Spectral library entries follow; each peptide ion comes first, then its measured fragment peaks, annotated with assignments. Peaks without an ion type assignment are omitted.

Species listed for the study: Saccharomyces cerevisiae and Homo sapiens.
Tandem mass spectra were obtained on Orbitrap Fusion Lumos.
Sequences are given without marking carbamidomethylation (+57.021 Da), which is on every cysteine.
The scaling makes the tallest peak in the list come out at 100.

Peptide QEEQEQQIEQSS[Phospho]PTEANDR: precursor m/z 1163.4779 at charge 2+
	175.12 [39] (y1)
	240.10 [27] (b2-H2O)
	241.08 [18] (b2-NH3)
	258.11 [69] (b2)
	369.14 [24] (b3-H2O)
	387.15 [32] (b3)
	475.23 [90] (y4)
	497.20 [28] (b4-H2O)
	498.18 [26] (b4-NH3)
	515.21 [30] (b4)
	627.23 [36] (b5-NH3)
	644.25 [33] (b5)
	755.29 [27] (b6-NH3)
	802.37 [100] (y7)
	871.39 [21] (y8-H3PO4)
	883.34 [24] (b7-NH3)
	958.43 [45] (y9-H3PO4)
	969.37 [27] (y8)
	1056.39 [24] (y9)
	1154.97 [29] (p-NH3^2+)
	1215.51 [27] (y11-H3PO4)
	1295.48 [42] (y11-H2O)
	1313.49 [46] (y11)
	1328.59 [35] (y12-H3PO4)
	1426.58 [46] (y12)
	1537.61 [29] (y13-NH3)
Posterior probability: 0.98

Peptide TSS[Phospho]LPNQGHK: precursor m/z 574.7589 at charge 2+
	110.07 [5] (immonium H)
	129.10 [5] (y1-H2O)
	147.11 [6] (y1)
	161.09 [8] (a2)
	189.09 [11] (b2)
	258.11 [18] (b3-H3PO4)
	284.17 [3] (y2)
	325.19 [4] (internal LPN)
	340.68 [25] (y6^2+)
	341.19 [4] (y3)
	356.08 [4] (b3)
	371.19 [9] (b4-H3PO4)
	397.22 [8] (y7^2+)
	431.73 [59] (y8-H3PO4^2+)
	469.25 [3] (y4)
	475.25 [6] (y9-H3PO4^2+)
	525.77 [6] (p-H3PO4^2+)
	534.24 [4] (internal PNQGH)
	583.29 [8] (y5)
	663.32 [6] (y6-NH3)
	680.35 [100] (y6)
	793.43 [21] (y7)
	862.45 [9] (y8-H3PO4)
	960.43 [5] (y8)
Posterior probability: 0.99